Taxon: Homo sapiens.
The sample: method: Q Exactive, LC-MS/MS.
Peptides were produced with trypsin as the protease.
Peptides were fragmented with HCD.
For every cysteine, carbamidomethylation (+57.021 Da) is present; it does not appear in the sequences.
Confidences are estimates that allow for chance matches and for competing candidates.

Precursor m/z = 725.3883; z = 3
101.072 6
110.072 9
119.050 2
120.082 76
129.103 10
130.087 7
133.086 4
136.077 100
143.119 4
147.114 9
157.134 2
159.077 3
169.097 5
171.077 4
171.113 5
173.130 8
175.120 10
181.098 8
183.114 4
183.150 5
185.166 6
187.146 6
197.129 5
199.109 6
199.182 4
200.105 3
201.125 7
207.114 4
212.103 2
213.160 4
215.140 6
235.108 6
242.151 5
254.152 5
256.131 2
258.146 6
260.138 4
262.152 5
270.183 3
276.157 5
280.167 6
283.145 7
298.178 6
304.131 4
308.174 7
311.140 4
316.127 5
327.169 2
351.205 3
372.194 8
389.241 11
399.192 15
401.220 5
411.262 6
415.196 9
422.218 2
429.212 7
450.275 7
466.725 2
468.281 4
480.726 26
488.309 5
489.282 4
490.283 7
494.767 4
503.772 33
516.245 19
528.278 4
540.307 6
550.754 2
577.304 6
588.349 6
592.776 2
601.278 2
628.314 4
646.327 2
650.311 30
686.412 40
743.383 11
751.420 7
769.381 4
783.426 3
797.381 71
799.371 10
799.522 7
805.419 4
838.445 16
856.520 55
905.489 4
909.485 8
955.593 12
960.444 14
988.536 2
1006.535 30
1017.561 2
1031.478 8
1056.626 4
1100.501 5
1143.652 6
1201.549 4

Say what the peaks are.
y1 +K 147.114
y2 +E 276.157
y3 +L 389.241
y4 +V 488.309
y6 +PT 686.412
y8 +GL 856.520
y9 +V 955.593
y10 +T 1056.626
y17(2+) 905.489
b2 +[Acetyl]-HK 308.174
b4 +GG 422.218
b5(2+) +P 260.138
b6 +M 650.311
b7 +F 797.381
b7(2+) 399.192
b8 +Y 960.444
b8(2+) 480.726
b9 +A 1031.478
b9(2+) 516.245
y1-18 129.103
y1-17 130.087
y2-18 258.146
b10-18 1100.501
b10-18(2+) 550.754
b11-18 1201.549
b11-18(2+) 601.278
a7 769.381
GL-28 internal 143.119
AS internal 159.077
GL internal 171.113
TV-28 internal 173.130
PT-18 internal 181.098
TV-18 internal 183.114
VL-28 internal 185.166
PT internal 199.109
TV internal 201.125
YA-28 internal 207.114
GGP internal 212.103
VL internal 213.160
YA internal 235.108
VGL internal 270.183
PTV-18 internal 280.167
FY-28 internal 283.145
PTV internal 298.178
FY internal 311.140
LPTV internal 411.262
PTVLE internal 540.307
imm H 110.072
imm F 120.082
imm Y 136.077

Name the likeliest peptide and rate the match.
[Acetyl]-HKGGPMFYASTVGLPTVLEK
Chance of being right: 0.99

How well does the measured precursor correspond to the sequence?
The deviation from the calculated m/z of 725.3820 is +8.7 ppm.

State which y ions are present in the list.
y1, y2, y3, y4, y6, y8, y9, y10 and y17.

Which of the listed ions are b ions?
b2, b4, b5, b6, b7, b8 and b9.